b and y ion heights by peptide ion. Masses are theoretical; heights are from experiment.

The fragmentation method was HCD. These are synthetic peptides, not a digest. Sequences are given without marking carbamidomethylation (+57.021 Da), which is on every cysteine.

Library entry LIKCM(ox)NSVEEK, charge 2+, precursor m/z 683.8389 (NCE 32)
147.113/19 y1
227.175/14 b2
276.155/25 y2
355.270/3 b3
405.198/16 y3
504.266/5 y4
506.707/3 y8++
515.301/8 b4
570.755/100 y9++
591.298/4 y5
627.297/21 y10++
705.341/11 y6
852.377/10 y7
962.480/4 b8
1012.407/51 y8
1091.522/6 b9
1140.502/40 y9
1220.565/5 b10

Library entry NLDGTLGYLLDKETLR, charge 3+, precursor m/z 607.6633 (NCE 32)
175.119/12 y1
228.134/40 b2
288.203/3 y2
323.698/2 y5++
343.161/7 b3
381.211/2 y6++
389.251/13 y3
400.183/2 b4
437.753/8 y7++
494.295/10 y8++
518.293/15 y4
575.827/17 y9++
604.338/56 y10++
646.388/37 y5
660.880/43 y11++
711.404/13 y12++
739.914/52 y13++
761.415/41 y6
797.428/100 y14++
853.970/4 y15++
874.499/48 y7
987.583/40 y8
1150.647/16 y9
1207.668/42 y10
1320.752/7 y11

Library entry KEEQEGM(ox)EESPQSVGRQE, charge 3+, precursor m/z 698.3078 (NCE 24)
148.060/2 y1
276.119/2 y2
338.175/1 y6++
351.159/1 b6++
387.187/3 b3
402.204/1 y7++
424.676/3 b7++
432.220/3 y3
450.730/100 y8++
489.242/37 y4
494.246/16 y9++
515.246/4 b4
553.719/10 b9++
588.310/11 y5
597.235/13 b10++
644.289/7 b5
645.761/3 b11++
675.342/30 y6
701.310/5 b6
709.791/5 b12++
725.317/1 y13++
753.307/5 b13++
802.841/2 b14++
803.401/7 y7
848.345/6 b7
900.453/27 y8
909.402/4 b16++
973.431/2 b17++
977.388/4 b8
987.485/8 y9
1106.431/7 b9
1193.463/19 b10